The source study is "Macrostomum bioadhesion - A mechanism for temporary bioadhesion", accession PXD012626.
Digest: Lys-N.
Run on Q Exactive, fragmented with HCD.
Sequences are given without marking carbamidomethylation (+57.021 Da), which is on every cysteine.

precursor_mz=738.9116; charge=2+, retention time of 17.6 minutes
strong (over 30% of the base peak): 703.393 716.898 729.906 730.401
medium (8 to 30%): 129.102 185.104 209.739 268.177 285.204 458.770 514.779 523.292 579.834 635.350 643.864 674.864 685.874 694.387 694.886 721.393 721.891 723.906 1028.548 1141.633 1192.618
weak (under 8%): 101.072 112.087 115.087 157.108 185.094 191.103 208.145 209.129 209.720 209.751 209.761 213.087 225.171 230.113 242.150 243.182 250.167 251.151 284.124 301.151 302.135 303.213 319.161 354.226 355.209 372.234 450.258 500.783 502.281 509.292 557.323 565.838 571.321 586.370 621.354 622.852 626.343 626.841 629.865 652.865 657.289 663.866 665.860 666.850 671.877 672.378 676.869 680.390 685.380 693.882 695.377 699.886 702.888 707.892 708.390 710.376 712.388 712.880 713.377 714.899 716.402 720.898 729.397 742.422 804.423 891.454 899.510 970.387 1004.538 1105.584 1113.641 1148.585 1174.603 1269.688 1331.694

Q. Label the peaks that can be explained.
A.
- 191.103: y2
- 319.161: y3
- 804.423: y7
- 891.454: y8
- 1004.538: y9
- 1105.584: y10
- 1192.618: y11
- 674.864: y12++
- 285.204: b2
- 372.234: b3
- 586.370: b5
- 458.770: b8++
- 523.292: b9++
- 579.834: b10++
- 643.864: b11++
- 694.387: b12++
- 301.151: y3-H2O
- 302.135: y3-NH3
- 1174.603: y11-H2O
- 1331.694: y12-NH3
- 665.860: y12-H2O++
- 268.177: b2-NH3
- 354.226: b3-H2O
- 355.209: b3-NH3
- 742.422: b7-H2O
- 899.510: b8-NH3
- 450.258: b8-NH3++
- 1028.548: b9-NH3
- 514.779: b9-NH3++
- 1141.633: b10-NH3
- 571.321: b10-NH3++
- 1269.688: b11-NH3
- 635.350: b11-NH3++
- 685.380: b12-H2O++
- 685.874: b12-NH3++
- 729.906: parent-H2O++
- 730.401: parent-NH3++
- 230.113: internal QT
- 242.150: internal IQ
- 101.072: Imm-Q
- 112.087: Imm-R-NH3
- 694.886: b12++ iso1

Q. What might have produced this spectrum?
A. KRSTISSREIQTA
Chance of being right: 99%